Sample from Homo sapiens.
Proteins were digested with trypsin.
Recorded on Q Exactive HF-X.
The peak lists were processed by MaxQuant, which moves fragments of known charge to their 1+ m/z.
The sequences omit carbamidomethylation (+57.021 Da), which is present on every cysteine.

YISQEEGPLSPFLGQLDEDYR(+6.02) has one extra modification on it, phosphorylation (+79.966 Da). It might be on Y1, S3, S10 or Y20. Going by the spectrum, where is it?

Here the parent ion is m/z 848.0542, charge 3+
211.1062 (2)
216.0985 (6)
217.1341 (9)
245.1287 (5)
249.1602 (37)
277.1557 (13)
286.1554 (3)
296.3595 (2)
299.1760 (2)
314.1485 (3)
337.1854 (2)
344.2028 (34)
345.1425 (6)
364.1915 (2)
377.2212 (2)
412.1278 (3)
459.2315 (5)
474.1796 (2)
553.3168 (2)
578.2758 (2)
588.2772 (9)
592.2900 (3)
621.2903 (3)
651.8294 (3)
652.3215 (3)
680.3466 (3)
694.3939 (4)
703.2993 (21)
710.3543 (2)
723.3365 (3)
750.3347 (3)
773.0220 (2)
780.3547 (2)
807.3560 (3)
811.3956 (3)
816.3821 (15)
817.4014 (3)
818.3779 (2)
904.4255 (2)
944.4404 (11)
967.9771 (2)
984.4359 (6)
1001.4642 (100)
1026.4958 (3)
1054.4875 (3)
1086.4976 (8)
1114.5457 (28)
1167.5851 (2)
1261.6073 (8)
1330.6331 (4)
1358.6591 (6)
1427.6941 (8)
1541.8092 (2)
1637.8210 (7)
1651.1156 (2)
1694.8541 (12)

Site assignment: S10 (YISQEEGPLS(+79.97)PFLGQLDEDYR(+6.02)). b5 at 621.2903, b6 at 750.3347 and b7 at 807.3560 can be matched with the modification on S10, but not with it on S3. b2 at 277.1557, b6 at 750.3347 and b7 at 807.3560 can be explained by S10 but not by Y1. What is seen for y2 at 344.2028, y8 at 1001.4642 and y9 at 1114.5457 fits S10 and does not fit Y20.

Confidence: 0.99
Assigned peaks:
int. SQ: 216.0985
int. PF-CO: 217.1341
int. PF: 245.1287
a2: 249.1602
b2: 277.1557
y2: 344.2028
int. SQE: 345.1425
b3: 364.1915
int. S(+79.97)PF: 412.1278
y3: 459.2315
y4: 588.2772
b5: 621.2903
y5: 703.2993
b6: 750.3347
b7: 807.3560
y6: 816.3821
y7: 944.4404
y8-NH3: 984.4359
y8: 1001.4642
b10-H3PO4: 1086.4976
y9: 1114.5457
y10: 1261.6073
b12-H3PO4: 1330.6331
y11: 1358.6591
y12-H3PO4: 1427.6941
y14-H3PO4: 1637.8210
y15-H3PO4: 1694.8541